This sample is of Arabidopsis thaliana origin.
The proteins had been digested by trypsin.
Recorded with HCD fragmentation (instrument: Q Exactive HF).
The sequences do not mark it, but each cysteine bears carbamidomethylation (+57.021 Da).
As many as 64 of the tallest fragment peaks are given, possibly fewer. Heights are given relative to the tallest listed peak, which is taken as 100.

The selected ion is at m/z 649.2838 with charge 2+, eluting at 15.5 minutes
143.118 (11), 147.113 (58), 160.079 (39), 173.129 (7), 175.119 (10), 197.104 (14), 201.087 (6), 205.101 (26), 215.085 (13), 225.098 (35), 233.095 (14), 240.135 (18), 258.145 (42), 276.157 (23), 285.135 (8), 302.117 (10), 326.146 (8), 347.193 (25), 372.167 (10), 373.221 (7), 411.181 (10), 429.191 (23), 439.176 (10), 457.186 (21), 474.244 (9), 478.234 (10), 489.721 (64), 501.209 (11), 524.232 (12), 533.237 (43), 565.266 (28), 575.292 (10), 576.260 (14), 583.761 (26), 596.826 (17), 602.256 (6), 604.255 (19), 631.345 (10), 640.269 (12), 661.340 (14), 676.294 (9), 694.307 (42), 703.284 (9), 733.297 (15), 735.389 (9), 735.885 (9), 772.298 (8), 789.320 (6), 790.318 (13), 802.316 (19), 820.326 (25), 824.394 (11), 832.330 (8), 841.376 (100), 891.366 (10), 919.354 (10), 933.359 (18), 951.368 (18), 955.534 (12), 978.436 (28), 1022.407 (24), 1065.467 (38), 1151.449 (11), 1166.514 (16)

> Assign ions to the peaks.
147.113: y1 +K; 276.157: y2 +E; 347.193: y3 +A; 478.234: y4 +M; 565.266: y5 +S; 694.307: y6 +E; 841.376: y7 +F; 978.436: y8 +H; 489.721: y8++; 1065.467: y9 +S; 533.237: y9++; 1166.514: y10 +T; 583.761: y10++; 233.095: b2 +MT; 457.186: b4 +SH; 604.255: b5 +F; 733.297: b6 +E; 820.326: b7 +S; 951.368: b8 +M; 1022.407: b9 +A; 1151.449: b10 +E; 258.145: y2-H2O; 676.294: y6-H2O; 524.232: y9-H2O++; 215.085: b2-H2O; 302.117: b3-H2O; 439.176: b4-H2O; 802.316: b7-H2O; 933.359: b8-H2O; 205.101: a2; 429.191: a4; 576.260: a5; 640.269: parent-H2O++; 197.104: internal-SH-CO; 201.087: internal-AE; 225.098: internal-SH; 285.135: internal-HF; 326.146: internal-TSH; 372.167: internal-SHF; 501.209: internal-SHFE

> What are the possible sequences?
MTSHFESMAEK
Estimated probability: 99%

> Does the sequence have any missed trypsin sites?
No, none.

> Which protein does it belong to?
(thale cress) hypothetical protein (AT9943_LOCUS9247, A0A7G2EGW6), residues 349 to 359 (shared; other genes: 5).

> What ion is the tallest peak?
The peak at m/z 841.376 is the ion y7, which here means the last 7 residues (FESMAEK), charge 1+.